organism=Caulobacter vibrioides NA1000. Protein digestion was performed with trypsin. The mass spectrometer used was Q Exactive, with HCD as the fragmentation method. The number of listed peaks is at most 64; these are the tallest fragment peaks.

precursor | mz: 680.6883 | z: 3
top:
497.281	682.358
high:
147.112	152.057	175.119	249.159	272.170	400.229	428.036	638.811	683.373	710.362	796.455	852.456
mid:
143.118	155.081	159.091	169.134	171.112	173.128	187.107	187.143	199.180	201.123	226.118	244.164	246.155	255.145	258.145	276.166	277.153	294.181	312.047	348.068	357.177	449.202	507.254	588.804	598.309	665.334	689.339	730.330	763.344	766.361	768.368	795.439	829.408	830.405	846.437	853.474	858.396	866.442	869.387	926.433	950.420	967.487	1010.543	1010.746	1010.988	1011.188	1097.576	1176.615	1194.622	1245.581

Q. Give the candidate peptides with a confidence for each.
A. YLGDLAVNPSGTGLGQPGAPR - 0.99

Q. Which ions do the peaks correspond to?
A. y1 175.119, y2 272.170, y4 400.229, y5 497.281, y7 682.358, y8 795.439, y9 852.456, y11 1010.543, y12 1097.576, y13 1194.622, b2 277.153, b4 449.202, b8 846.437, y2-NH3 255.145, y7-NH3 665.334, y13-H2O 1176.615, y13-H2O^2+ 588.804, b8-NH3 829.408, a2 249.159, LG-CO internal 143.118, PG internal 155.081, LG internal 171.112, QP internal 226.118, GDLA internal 357.177

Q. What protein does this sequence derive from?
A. TonB-dependent receptor (CCNA_00210, A0A0H3C4Q2), residues 773 to 793.